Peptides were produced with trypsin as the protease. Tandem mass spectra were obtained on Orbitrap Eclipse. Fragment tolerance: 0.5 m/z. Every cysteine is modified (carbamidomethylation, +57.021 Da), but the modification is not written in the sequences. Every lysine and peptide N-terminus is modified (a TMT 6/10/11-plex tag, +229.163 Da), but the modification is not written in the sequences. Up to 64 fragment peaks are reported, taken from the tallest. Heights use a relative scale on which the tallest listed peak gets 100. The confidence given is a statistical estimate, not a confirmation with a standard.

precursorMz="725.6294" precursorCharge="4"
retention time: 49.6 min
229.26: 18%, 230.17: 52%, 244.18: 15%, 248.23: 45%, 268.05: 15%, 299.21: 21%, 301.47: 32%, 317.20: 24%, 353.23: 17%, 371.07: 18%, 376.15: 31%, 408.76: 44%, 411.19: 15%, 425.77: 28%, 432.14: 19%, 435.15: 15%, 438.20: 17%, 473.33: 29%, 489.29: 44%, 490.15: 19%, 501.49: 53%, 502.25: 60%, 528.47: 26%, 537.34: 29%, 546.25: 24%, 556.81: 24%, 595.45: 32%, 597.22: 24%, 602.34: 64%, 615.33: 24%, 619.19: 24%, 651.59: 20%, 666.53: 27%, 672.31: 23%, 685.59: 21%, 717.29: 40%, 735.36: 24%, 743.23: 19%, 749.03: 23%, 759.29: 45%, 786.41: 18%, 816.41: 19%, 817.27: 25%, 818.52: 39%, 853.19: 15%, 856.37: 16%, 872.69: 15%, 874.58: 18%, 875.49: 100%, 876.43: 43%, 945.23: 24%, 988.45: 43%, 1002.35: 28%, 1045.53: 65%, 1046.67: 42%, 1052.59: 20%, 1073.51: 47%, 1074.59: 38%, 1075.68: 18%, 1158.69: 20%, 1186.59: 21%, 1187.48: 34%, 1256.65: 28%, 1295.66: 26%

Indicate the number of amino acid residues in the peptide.
A total of 31 residues.

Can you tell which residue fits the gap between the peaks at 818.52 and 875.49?
Delta = 56.97; match: glycine (G) (residue mass 57.02).

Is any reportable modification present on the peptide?
No reportable modification.

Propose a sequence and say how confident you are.
SPGGSSGGEGALIGSGGSPLGLGTDIGGSIR 0.99

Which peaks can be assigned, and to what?
b1 (317.20); y4 (432.14); y9++ (438.20); y5 (489.29); y5 M+1 (490.15); b5-H2O (597.22); y6 (602.34); b5 (615.33); y7 (717.29); b7 (759.29); b8 (816.41); y8 (818.52); y9 (875.49); y9 M+1 (876.43); b9 (945.23); y10 (988.45); b10 (1002.35); y11 (1045.53); y11 M+1 (1046.67); b11 (1073.51); b11 M+1 (1074.59); y12 (1158.69); b12 or y27++ (1186.59)

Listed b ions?
b1, b5, b7, b8, b9, b10 and b11.

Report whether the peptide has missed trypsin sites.
None were missed.